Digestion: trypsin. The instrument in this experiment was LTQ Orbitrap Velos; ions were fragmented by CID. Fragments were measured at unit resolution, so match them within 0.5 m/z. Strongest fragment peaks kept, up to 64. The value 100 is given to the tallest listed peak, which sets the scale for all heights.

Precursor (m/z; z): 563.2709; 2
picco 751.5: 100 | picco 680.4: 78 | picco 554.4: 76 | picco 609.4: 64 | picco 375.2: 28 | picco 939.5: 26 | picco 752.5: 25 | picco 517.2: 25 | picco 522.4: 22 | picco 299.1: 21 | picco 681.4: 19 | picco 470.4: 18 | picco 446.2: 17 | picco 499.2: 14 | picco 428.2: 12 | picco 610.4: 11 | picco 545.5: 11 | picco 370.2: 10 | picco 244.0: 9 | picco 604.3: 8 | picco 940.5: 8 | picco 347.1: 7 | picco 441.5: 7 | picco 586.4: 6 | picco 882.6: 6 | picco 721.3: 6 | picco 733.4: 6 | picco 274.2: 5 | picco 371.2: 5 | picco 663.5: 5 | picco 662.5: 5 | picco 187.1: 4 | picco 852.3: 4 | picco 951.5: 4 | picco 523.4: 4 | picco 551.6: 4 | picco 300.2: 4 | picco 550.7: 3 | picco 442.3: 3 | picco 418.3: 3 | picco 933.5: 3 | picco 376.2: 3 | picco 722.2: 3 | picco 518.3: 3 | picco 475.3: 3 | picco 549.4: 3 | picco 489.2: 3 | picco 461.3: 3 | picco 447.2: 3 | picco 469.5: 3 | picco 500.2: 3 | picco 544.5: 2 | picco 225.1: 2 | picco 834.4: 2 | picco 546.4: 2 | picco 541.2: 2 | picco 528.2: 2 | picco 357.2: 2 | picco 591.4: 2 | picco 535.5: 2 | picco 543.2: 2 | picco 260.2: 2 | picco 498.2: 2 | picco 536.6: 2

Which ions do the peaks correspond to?
- b_2, 187.1
- b_3, 244.0
- y_2, 274.2
- b_4, 375.2
- a_5, 418.3
- b_5-H2O, 428.2
- b_5, 446.2
- b_5 isotope, 447.2
- y_9 2+, 470.4
- b_6-H2O, 499.2
- b_6-H2O isotope, 500.2
- b_6, 517.2
- b_6 isotope, 518.3
- y_4, 522.4
- y_4 isotope, 523.4
- precursor-H2O 2+, 554.4
- y_5-H2O, 591.4
- b_7, 604.3
- y_5, 609.4
- y_5 isotope, 610.4
- y_6-H2O, 662.5
- y_6, 680.4
- y_6 isotope, 681.4
- y_7, 751.5
- y_7 isotope, 752.5
- b_9-H2O, 834.4
- b_9, 852.3
- y_8, 882.6
- b_10-H2O, 933.5
- y_9, 939.5
- y_9 isotope, 940.5
- b_10, 951.5

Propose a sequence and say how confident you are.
{"GEGMAASFTVR": "99%"}

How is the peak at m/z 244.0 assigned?
The peak at m/z 244.0 is assigned to b_3, which represents the first 3 residues (GEG), charge 1+.

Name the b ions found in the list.
b2, b3, b4, b5, b6, b7, b9 and b10.